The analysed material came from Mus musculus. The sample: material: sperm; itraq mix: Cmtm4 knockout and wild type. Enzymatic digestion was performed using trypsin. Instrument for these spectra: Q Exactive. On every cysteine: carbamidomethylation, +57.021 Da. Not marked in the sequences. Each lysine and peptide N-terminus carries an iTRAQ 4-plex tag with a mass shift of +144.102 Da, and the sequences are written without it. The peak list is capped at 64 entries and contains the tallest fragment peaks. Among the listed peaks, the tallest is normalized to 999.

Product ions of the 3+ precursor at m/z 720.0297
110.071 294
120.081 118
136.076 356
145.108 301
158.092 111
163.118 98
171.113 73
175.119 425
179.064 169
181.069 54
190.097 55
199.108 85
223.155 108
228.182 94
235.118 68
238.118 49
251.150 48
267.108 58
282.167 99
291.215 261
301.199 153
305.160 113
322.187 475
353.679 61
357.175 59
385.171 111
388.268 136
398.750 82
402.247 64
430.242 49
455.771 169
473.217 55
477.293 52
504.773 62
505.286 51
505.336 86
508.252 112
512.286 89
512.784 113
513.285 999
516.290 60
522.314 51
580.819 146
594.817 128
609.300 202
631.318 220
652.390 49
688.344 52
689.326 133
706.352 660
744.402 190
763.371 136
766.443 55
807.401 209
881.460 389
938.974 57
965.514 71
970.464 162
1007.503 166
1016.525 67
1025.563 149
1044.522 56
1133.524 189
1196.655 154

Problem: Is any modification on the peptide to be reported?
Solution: No reportable modification.

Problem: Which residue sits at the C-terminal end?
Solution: Arginine, symbol R.

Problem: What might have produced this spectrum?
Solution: HIKENDYYTPTGEFR (very high, 99%)

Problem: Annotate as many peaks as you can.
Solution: b(6)++ at 513.29; y(6) at 706.35; y(2) at 322.19; y(1) at 175.12; imm Y at 136.08; intact tag at 145.11; imm H at 110.07; KEND internal at 631.32; y(7) at 807.40; y(5) at 609.30; y(9) at 1133.52; b(5)++ at 455.77; y(8) at 970.46; b(6) at 1025.56; y(6)-NH3 at 689.33; b(7)++ at 594.82; imm F at 120.08; y(2)-NH3 at 305.16; y(4) at 508.25; y(1)-NH3 at 158.09; PTGE internal at 385.17; b(1) at 282.17; TP internal at 199.11; b(4)++ at 398.75; TP-CO internal at 171.11; KE internal at 402.25; b(6)-NH3++ at 504.77; y(6)++ at 353.68; KEN internal at 516.29; TPTG internal at 357.18; y(6)-H2O at 688.34

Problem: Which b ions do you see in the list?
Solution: b1, b4, b5, b6 and b7.

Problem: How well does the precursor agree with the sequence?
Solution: We calculate m/z 720.0318, so the error is -2.9 ppm.

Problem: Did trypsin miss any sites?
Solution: The peptide has 1, after K3.